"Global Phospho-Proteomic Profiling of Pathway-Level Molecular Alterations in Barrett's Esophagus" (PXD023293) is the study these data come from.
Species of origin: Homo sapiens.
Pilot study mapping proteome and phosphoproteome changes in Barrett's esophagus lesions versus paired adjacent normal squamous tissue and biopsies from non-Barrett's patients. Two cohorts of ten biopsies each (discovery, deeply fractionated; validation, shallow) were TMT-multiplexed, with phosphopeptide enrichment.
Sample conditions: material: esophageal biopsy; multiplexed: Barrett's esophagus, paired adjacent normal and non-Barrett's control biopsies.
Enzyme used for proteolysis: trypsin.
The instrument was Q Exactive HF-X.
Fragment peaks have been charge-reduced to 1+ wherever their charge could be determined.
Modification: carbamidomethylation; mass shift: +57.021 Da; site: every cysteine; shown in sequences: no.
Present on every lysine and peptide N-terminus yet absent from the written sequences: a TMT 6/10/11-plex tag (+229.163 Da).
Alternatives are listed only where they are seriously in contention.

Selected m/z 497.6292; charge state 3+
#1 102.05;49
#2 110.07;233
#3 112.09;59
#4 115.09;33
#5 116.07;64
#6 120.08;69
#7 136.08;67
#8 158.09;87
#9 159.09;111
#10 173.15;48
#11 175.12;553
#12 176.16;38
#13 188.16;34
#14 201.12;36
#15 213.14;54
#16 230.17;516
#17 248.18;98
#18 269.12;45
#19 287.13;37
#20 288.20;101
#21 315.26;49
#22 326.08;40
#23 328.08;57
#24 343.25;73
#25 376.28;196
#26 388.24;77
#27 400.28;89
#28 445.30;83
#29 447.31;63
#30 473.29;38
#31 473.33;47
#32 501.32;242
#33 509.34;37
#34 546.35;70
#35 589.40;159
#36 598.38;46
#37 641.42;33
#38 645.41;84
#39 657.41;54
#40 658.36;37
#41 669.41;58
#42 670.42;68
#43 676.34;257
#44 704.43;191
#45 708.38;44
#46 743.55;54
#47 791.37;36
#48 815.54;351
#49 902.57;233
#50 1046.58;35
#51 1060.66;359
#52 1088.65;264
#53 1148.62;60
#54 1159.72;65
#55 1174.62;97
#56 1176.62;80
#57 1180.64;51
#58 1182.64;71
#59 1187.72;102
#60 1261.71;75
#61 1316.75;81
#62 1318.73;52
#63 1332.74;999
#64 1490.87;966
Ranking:
1. LKDSWVER (99%)
Modifications: only the fixed ones
Chemical formula: C62[13C]8H113N15[15N]2O18
Theoretical neutral mass: 1489.8659 Da
Error: -0.1 ppm
Intensity explained: 50%
Protein's organism: Homo sapiens
Measured neutral mass: 1489.866 Da
Residues whose order the peaks leave open: none
Fragment annotation: 175.12 (y1) | 676.34 (y5) | 791.37 (y6) | 1148.62 (y7) | 343.25 (b1) | 815.54 (b3) | 902.57 (b4) | 1088.65 (b5) | 1187.72 (b6) | 1316.75 (b7) | 158.09 (y1-NH3) | 287.13 (y2-NH3) | 315.26 (a1) | 1060.66 (a5) | 1159.72 (a6) | 1490.87 (precursor) | 102.05 (imm E) | 112.09 (imm R-NH3) | 159.09 (imm W) | 230.17 (intact tag)